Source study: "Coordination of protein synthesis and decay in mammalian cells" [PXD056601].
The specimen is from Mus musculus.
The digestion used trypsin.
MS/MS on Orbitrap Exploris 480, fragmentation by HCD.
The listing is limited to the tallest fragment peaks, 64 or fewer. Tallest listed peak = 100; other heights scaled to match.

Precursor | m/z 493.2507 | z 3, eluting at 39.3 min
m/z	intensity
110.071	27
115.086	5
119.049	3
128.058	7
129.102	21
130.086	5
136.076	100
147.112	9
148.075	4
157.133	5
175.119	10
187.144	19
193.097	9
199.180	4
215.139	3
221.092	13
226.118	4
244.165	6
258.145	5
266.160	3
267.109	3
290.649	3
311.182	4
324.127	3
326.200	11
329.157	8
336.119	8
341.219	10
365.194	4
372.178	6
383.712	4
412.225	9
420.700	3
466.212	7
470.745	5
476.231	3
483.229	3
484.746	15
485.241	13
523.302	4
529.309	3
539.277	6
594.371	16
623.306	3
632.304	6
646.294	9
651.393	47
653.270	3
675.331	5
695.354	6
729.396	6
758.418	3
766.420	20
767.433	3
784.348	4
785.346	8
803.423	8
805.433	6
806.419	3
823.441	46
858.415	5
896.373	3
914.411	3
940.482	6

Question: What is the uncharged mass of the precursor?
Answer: In daltons, 1476.730, from (m/z − 1.00728) × 3.

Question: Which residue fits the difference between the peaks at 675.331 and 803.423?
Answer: Between the peaks lies a gap of 128.092, matching lysine (K), for which the residue mass is 128.095.

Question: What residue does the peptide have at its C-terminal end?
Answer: The residue is arginine (R).

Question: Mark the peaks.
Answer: 175.119 (y1), 940.482 (y7), 470.745 (y7++), 539.277 (y8++), 632.304 (y10++), 215.139 (b2), 675.331 (b6), 803.423 (b7), 623.306 (y10-H2O++), 329.157 (b6-H2O++), 187.144 (a2), 110.071 (immonium H)

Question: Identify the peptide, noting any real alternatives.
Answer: TLADHHKEELER
Confidence: very high
Not ruled out: -
Probable second peptide in the scan: YGDGPRPPK (2+, m/z 493.76): 147.112 (y1), 221.092 (b2), 244.165 (y2), 336.119 (b3), 341.219 (y3), 594.371 (y5), 646.294 (b6), 651.393 (y6), 766.420 (y7), 823.441 (y8)